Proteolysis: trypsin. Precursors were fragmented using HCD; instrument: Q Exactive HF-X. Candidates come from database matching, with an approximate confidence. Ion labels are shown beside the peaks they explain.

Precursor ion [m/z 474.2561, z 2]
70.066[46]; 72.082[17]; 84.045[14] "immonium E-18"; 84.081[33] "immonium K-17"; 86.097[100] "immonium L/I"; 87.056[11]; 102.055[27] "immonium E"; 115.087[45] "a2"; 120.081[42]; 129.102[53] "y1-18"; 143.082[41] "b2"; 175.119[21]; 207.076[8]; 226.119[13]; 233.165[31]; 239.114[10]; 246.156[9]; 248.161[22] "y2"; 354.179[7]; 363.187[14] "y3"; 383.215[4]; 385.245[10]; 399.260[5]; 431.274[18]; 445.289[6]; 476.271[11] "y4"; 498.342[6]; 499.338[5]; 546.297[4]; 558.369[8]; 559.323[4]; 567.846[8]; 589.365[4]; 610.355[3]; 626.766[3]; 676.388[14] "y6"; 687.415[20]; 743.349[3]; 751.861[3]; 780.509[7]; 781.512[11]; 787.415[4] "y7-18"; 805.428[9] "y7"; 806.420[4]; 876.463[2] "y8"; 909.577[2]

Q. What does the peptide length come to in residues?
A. Its length is 9 residues.

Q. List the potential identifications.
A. AAESIIDTK
Conf.: 0.99